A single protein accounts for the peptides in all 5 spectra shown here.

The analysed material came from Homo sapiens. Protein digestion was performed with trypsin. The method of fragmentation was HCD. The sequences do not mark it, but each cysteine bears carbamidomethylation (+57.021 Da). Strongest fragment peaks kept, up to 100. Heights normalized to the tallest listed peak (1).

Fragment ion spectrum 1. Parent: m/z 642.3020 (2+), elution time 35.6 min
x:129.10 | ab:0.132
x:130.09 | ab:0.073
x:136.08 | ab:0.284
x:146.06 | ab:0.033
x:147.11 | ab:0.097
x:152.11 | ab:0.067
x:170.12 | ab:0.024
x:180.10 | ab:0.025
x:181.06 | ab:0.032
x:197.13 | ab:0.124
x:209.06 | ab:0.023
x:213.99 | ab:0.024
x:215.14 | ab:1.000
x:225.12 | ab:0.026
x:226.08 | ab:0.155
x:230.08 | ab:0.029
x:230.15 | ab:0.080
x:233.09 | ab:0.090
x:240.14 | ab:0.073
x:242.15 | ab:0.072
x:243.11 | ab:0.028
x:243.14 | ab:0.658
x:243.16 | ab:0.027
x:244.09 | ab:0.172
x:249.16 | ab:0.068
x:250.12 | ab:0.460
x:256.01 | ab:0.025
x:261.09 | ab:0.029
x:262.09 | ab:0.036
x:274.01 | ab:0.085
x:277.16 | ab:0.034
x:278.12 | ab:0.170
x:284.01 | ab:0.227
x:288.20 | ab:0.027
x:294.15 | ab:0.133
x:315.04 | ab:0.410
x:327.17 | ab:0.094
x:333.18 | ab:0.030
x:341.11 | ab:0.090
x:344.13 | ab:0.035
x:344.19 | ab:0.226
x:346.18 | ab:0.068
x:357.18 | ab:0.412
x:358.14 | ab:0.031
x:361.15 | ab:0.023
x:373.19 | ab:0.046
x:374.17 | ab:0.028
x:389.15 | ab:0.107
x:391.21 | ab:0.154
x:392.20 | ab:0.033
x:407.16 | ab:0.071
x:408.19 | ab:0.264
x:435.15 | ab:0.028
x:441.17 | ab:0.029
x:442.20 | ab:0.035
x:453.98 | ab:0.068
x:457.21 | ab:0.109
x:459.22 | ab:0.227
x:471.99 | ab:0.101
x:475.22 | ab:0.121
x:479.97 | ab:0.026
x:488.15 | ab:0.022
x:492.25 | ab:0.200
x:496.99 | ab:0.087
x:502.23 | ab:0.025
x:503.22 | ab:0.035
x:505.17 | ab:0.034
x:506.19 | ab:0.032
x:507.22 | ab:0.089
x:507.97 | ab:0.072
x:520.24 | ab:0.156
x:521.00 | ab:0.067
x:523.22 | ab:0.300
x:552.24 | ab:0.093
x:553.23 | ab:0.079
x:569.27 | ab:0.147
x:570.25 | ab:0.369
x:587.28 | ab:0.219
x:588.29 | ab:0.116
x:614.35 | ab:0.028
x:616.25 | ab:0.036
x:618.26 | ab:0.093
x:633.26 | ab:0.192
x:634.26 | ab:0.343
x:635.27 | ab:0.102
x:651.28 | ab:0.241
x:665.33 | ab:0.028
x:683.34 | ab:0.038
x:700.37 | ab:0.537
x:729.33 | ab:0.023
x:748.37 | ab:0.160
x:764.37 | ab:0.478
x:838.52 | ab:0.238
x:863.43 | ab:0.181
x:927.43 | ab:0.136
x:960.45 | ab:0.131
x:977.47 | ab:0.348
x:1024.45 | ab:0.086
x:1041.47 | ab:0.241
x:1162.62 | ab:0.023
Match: LENYIQDNM[Oxidation]K
Certainty: 99%
Ions assigned:
215.14  a2
243.14  b2
700.37  y6-CH4SO
764.37  y6
357.18  b3
977.47  y8-CH4SO
634.26  y5-NH3
523.22  y4
136.08  Imm-Y
408.19  y3
651.28  y5
1041.47  y8
459.22  y4-CH4SO
344.19  y3-CH4SO
587.28  y5-CH4SO
492.25  a4
633.26  y5-H2O
863.43  y7-CH4SO
520.24  b4
927.43  y7
294.15  y2
129.10  y1-H2O
389.15  int(ENY-H2O)
147.11  y1
1024.45  y8-NH3
230.15  y2-CH4SO
130.09  y1-NH3
407.16  int(ENY)
503.22  b4-NH3
358.14  int(QDN)
374.17  y6-NH3^2
225.12  b2-H2O
502.23  b4-H2O

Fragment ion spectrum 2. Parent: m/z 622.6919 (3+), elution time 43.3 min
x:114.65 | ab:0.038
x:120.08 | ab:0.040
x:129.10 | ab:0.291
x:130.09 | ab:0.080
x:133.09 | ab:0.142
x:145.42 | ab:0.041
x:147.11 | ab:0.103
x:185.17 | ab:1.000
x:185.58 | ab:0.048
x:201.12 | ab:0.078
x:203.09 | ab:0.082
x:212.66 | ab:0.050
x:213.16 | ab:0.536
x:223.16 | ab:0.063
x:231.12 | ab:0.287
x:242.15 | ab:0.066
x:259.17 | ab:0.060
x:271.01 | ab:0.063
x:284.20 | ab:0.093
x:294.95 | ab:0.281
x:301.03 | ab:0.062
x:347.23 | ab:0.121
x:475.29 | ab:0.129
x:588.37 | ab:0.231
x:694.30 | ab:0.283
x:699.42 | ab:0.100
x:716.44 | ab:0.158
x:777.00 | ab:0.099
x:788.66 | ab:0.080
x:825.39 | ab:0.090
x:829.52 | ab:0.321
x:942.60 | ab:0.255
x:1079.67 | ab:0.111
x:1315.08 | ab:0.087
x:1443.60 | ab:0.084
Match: VLAMEDKHIIQLQSIK
Certainty: 99%
Ions assigned:
185.17  a2
213.16  b2
829.52  y7
129.10  y1-H2O
942.60  y8
588.37  y5
716.44  y6
475.29  y4
347.23  y3
1079.67  y9
147.11  y1
699.42  y6-NH3
284.20  b3
203.09  int(AM)
130.09  y1-NH3
201.12  int(SI)
242.15  int(IQ)

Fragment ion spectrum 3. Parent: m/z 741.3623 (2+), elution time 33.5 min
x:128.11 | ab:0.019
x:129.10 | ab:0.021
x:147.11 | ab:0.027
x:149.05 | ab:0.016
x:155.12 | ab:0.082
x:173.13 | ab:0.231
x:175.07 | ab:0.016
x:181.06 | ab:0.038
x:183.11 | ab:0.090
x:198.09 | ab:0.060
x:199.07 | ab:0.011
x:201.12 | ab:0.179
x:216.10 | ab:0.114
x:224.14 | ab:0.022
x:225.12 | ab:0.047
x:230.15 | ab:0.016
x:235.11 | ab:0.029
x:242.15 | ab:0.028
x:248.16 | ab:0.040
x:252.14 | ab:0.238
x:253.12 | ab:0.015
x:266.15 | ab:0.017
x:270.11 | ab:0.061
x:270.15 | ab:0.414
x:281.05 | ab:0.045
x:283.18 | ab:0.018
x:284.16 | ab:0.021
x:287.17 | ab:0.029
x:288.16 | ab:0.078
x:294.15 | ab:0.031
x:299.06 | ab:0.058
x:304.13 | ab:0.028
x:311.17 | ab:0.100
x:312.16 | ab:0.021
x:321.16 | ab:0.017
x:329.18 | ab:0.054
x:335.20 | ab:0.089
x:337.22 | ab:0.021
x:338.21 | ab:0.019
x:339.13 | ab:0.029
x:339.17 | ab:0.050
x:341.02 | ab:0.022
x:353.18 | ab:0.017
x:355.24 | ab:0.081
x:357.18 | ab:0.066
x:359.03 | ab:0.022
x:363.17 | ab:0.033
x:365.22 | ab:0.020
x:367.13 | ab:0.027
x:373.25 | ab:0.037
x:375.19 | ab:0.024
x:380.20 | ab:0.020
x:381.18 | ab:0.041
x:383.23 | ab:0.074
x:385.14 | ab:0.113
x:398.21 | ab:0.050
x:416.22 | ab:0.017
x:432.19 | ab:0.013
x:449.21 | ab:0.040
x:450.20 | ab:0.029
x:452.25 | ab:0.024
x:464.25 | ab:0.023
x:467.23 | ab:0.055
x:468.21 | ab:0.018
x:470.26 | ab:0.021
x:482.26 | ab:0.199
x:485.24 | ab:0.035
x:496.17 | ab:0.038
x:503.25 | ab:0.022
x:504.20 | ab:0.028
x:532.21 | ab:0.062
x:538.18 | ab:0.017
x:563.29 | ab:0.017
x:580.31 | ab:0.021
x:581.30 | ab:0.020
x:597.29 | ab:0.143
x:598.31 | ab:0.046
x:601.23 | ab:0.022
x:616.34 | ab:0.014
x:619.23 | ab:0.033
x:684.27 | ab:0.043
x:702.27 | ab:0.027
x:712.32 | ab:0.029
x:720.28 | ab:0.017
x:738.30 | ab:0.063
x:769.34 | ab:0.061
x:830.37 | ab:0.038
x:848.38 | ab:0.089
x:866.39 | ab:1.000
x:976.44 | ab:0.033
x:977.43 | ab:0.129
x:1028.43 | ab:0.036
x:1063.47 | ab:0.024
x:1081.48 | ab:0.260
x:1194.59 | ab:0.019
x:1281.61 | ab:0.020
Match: ISSISQPGN[Deamidated]DFSTK
Certainty: 99%
Ions assigned:
866.39  y8
270.15  b3-H2O
1081.48  y10
173.13  a2
482.26  y4
201.12  b2
597.29  y5
977.43  y9-NH3
216.10  int(SQ)
385.14  int(PGN[Deamidated]D)
311.17  int(ISQ-H2O)
183.11  b2-H2O
335.20  y3
848.38  y8-H2O
288.16  b3
383.23  b4-H2O
532.21  int(PGN[Deamidated]DF)
270.11  int(PGN[Deamidated])
769.34  y7
198.09  int(SQ-H2O)
329.18  int(ISQ)
248.16  y2
976.44  y9-H2O
235.11  int(FS)
712.32  y6
147.11  y1
1063.47  y10-H2O
375.19  int(SSIS)
464.25  y4-H2O
129.10  y1-H2O
470.26  b5-H2O
1281.61  y12
1194.59  y11
416.22  int(SISQ)
175.07  int(SS)
230.15  y2-H2O
616.34  b6

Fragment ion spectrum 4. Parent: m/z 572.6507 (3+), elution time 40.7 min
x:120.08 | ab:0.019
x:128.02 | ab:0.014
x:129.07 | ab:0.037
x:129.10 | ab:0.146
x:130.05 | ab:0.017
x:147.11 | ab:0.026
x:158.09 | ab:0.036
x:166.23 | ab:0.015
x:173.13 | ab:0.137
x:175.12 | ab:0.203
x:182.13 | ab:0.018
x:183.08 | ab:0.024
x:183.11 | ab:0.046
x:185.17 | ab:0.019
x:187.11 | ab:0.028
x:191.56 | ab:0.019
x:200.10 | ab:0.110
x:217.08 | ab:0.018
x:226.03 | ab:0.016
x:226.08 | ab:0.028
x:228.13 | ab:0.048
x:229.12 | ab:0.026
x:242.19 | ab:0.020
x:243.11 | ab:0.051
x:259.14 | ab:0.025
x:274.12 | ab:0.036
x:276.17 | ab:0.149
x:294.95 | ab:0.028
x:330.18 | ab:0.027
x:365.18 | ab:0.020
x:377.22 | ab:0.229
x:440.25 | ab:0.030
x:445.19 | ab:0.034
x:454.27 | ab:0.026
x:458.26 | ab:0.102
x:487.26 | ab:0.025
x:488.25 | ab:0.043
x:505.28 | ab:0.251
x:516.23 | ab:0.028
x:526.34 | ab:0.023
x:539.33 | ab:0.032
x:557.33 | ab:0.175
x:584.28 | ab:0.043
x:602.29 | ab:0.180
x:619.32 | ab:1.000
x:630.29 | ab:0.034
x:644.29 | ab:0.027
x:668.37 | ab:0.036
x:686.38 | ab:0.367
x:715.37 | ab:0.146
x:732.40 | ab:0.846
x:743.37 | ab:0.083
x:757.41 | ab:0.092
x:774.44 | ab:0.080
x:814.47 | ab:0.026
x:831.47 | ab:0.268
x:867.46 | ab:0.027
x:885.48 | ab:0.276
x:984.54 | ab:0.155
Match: KLTDVEAQVLNQTTR
Certainty: 99%
Ions assigned:
619.32  y5
732.40  y6
686.38  b6
885.48  b8
831.47  y7
505.28  y4
377.22  y3
175.12  y1
602.29  y5-NH3
557.33  b5
984.54  b9
276.17  y2
715.37  y6-NH3
200.10  int(AQ)
458.26  b4
757.41  b7
243.11  int(NQ)
228.13  int(QV)
488.25  y4-NH3
158.09  y1-NH3
668.37  b6-H2O
445.19  int(TDVE)
539.33  b5-H2O
440.25  b4-H2O
867.46  b8-H2O
229.12  int(VE)
259.14  y2-NH3
487.26  y4-H2O
242.19  b2
217.08  int(TD)

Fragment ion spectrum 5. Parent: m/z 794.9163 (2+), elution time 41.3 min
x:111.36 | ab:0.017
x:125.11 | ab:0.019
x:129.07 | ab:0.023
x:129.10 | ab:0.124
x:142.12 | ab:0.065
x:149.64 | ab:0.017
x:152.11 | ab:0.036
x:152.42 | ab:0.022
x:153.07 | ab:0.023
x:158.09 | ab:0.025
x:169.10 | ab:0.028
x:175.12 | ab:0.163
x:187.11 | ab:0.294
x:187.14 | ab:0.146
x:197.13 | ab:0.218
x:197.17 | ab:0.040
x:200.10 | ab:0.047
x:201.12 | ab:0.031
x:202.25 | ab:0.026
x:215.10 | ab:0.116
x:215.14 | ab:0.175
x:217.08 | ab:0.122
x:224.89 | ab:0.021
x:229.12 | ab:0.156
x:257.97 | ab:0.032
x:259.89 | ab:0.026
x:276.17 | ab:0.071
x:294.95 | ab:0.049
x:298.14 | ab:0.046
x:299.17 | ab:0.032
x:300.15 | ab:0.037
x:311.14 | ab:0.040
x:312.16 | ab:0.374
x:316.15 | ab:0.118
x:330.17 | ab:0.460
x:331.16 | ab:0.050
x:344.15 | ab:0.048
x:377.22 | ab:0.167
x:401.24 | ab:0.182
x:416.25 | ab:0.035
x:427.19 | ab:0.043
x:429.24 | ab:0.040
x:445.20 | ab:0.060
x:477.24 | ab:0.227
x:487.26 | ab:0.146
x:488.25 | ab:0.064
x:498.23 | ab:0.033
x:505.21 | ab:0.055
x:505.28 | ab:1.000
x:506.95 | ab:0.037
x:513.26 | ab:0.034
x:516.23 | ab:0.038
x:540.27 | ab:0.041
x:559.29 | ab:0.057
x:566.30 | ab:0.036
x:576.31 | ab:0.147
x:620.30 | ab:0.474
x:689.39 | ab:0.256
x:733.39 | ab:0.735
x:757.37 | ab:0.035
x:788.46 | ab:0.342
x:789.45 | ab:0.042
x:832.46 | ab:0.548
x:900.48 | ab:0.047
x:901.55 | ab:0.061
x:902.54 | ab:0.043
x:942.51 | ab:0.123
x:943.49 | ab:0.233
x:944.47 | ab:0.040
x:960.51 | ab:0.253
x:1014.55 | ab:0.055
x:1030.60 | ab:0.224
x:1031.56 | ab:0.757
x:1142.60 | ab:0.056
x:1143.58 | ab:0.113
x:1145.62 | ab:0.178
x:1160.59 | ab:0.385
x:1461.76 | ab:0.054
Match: LTDVEAQVLN[Deamidated]QTTR
Certainty: 99%
Ions assigned:
505.28  y4
1031.56  y9
733.39  y6
832.46  y7
620.30  y5
330.17  b3
1160.59  y10
312.16  b3-H2O
187.11  int(DV-CO)
960.51  y8
943.49  y8-NH3
197.13  b2-H2O
401.24  a4
215.14  b2
377.22  y3
175.12  y1
229.12  int(VE)
187.14  a2
487.26  y4-H2O
942.51  y8-H2O
217.08  int(TD)
316.15  int(TDV)
215.10  int(DV)
1143.58  y10-NH3
276.17  y2
488.25  y4-NH3
445.20  int(TDVE)
1142.60  y10-H2O
331.16  int(QTT)
344.15  int(DVE)
200.10  int(AQ)
298.14  int(TDV-H2O)
540.27  b5-H2O
429.24  b4
757.37  b7
201.12  int(VE-CO)
158.09  y1-NH3

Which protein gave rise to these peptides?
Angiopoietin-2 (ANGPT2, O15123).

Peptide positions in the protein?
LENYIQDNMK (97-106), KLTDVEAQVLNQTTR (141-155), LTDVEAQVLNQTTR (142-155), VLAMEDKHIIQLQSIK (195-210), ISSISQPGNDFSTK (413-426).

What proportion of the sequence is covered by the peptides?
Coverage 11% (55/496 residues).